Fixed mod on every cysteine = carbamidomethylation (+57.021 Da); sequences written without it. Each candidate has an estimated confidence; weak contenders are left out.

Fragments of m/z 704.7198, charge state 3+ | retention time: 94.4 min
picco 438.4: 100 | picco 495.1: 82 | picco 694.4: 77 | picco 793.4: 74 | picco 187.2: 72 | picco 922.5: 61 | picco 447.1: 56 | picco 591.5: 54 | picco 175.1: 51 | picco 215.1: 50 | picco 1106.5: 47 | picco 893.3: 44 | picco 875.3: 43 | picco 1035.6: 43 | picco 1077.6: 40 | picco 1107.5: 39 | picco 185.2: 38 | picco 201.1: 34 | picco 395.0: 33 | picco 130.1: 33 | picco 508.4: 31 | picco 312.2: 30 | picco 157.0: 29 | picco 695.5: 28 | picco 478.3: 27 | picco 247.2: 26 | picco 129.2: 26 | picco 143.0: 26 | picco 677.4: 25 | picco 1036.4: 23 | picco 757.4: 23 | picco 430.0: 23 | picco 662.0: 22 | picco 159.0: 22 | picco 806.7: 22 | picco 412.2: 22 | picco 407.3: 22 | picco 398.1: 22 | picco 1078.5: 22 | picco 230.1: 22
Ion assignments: y_1 +R 175.1 | y_4 +YGI 508.4 | y_6 +GE 694.4 | y_7 +V 793.4 | y_8 +E 922.5 | y_9 +L 1035.6 | y_10 +A 1106.5 | b_4 407.3 | b_5 +A 478.3 | b_6 +L 591.5 | b_11 1077.6 | y_1-H2O 157.0 | y_6-NH3 677.4 | y_6 isotope 695.5 | y_9 isotope 1036.4 | b_11 isotope 1078.5 | y_10 isotope 1107.5
Likeliest peptide: HGLVALTNSLALEVGEYGIR
Reliability: confident
PTMs: none; Molecular formula: C94H154N26O29; Calculated monoisotopic mass: 2111.1375 Da; Precursor mass error: +0.0 ppm; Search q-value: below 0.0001; Organism: Mycolicibacterium smegmatis; Precursor neutral mass: 2111.138 Da; Order not fixed by the main ion series: H1-V4, T7-L10, G15-E16, Y17-I19

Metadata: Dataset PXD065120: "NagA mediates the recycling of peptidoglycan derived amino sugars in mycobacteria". Sample from Mycolicibacterium smegmatis. Experimental condition: material: whole cells; medium: Middlebrook 7H9; time: mid-exponential phase (OD600 0.8); genotype: nagA deletion mutant. The digesting enzyme was trypsin. Acquired on Orbitrap Fusion. Fragment masses are of low resolution, good to about 0.5 m/z.